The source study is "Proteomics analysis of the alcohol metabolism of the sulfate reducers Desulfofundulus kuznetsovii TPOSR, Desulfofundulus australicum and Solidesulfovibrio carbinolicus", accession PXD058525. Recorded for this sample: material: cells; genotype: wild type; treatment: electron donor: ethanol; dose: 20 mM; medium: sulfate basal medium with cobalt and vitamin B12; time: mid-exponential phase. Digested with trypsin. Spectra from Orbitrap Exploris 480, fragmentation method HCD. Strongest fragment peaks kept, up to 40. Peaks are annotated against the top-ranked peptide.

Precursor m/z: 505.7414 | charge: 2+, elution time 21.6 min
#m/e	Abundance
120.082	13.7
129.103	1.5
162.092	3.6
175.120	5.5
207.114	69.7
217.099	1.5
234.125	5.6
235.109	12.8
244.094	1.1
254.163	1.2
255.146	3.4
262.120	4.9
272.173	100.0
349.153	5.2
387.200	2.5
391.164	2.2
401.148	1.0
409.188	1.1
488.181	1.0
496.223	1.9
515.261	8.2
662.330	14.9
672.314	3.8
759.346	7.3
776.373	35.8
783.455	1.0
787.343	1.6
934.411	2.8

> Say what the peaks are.
175.12 is y1; 272.17 is y2; 387.20 is y3; 515.26 is y4; 662.33 is y5; 776.37 is y6; 235.11 is b2; 349.15 is b3; 496.22 is b4; 254.16 is y2-H2O; 255.15 is y2-NH3; 759.35 is y6-NH3; 217.10 is b2-H2O; 207.11 is a2; 234.13 is internal FN-CO; 244.09 is internal QD; 262.12 is internal FN; 391.16 is internal FQD; 409.19 is internal FNF; 120.08 is F immonium

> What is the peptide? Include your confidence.
1. SFNFQDPR [0.99]